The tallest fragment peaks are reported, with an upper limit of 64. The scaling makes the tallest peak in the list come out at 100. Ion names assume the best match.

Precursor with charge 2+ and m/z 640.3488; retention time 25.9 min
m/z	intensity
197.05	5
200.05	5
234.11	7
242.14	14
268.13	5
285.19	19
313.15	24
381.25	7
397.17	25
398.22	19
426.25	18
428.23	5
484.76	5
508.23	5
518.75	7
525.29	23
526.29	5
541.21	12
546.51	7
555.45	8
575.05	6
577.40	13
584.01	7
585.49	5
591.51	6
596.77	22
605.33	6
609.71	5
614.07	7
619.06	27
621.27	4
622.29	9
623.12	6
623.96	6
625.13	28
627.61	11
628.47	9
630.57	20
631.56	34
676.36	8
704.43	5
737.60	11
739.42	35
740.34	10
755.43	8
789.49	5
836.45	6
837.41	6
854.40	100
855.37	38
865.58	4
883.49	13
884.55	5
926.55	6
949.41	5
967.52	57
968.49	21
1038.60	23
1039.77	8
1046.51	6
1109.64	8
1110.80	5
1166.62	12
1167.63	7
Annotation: 234.11 (y2 +SK), 397.17 (y3 +Y), 525.29 (y4 +Q), 739.42 (y6 +TI), 854.40 (y7 +D), 967.52 (y8 +L), 1038.60 (y9 +A), 1109.64 (y10 +A), 555.45 (y10^2), 1166.62 (y11 +G), 584.01 (y11^2), 242.14 (b3 +IGA), 313.15 (b4 +A), 426.25 (b5 +L), 541.21 (b6 +D), 755.43 (b8 +TI), 883.49 (b9 +Q), 1046.51 (b10 +Y), 508.23 (y4-17), 621.27 (y5-17), 836.45 (y7-18), 837.41 (y7-17), 949.41 (y8-18), 865.58 (b9-18), 285.19 (a4), 631.56 (precursor-18^2), 526.29 (y4 M+1), 740.34 (y6 M+1), 855.37 (y7 M+1), 884.55 (b9 M+1), 968.49 (y8 M+1), 1039.77 (y9 M+1), 1110.80 (y10 M+1), 1167.63 (y11 M+1)
Putative IDs:
1) IGAALDTIQYSK (prob. 99%)
Error: +0.8 ppm
Intensity explained: 67%
Cleavage: one end was not made by the enzyme
Residues the ladder does not order: T7-I8, S11-K12

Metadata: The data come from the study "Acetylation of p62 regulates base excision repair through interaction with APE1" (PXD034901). The sample under study is from Homo sapiens. Sample conditions: material: cells; genotype: Flag-p62 K264Q (acetylation-mimic) expression; treatment: pull-down bait Flag-p62-K264Q; extract: Flag-M2 affinity purification. The protein sample was treated with trypsin for digestion. Acquisition details: instrument LTQ Orbitrap Elite, fragmentation CID. Fragment tolerance: 0.5 m/z.